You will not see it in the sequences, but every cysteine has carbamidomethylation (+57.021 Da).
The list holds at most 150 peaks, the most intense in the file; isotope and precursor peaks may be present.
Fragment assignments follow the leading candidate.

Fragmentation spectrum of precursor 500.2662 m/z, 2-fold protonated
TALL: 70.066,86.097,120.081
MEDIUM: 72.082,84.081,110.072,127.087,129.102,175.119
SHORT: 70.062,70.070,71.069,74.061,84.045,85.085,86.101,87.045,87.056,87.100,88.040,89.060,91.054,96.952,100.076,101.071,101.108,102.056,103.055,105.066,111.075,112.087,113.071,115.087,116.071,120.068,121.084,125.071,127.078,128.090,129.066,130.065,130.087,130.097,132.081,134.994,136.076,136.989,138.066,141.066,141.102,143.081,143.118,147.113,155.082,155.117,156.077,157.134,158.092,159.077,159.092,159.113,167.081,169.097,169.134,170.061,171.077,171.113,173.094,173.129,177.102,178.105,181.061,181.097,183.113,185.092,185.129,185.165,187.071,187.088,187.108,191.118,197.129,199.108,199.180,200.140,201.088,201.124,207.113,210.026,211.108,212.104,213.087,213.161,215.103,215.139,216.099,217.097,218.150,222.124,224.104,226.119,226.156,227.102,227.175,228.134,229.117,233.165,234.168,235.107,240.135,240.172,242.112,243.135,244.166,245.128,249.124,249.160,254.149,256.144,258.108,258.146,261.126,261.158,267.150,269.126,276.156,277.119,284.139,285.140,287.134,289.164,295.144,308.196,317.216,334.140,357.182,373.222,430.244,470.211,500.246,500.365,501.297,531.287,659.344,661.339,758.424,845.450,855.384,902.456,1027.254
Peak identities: 175.119 y(1) +R | 289.164 y(2) +N | 531.287 y(4) +EI | 659.344 y(5) +Q | 758.424 y(6) +V | 845.450 y(7) +S | 902.456 y(8) +G | 155.082 b(2) +PG | 242.112 b(3) +S | 158.092 y(1)-17 | 224.104 b(3)-18 | 127.087 a(2) | 70.066 imm P | 72.082 imm V | 84.045 imm E-18 | 86.097 imm L/I | 87.056 imm N | 101.071 imm Q | 102.056 imm E | 112.087 imm R-17 | 71.069 imm P iso1 | 128.090 a(2) iso1
What it could be: {"PGSVQEINR": "weak, 60%"}
Measured neutral mass: 998.518 Da

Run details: Protease: trypsin. Fragmentation method: HCD.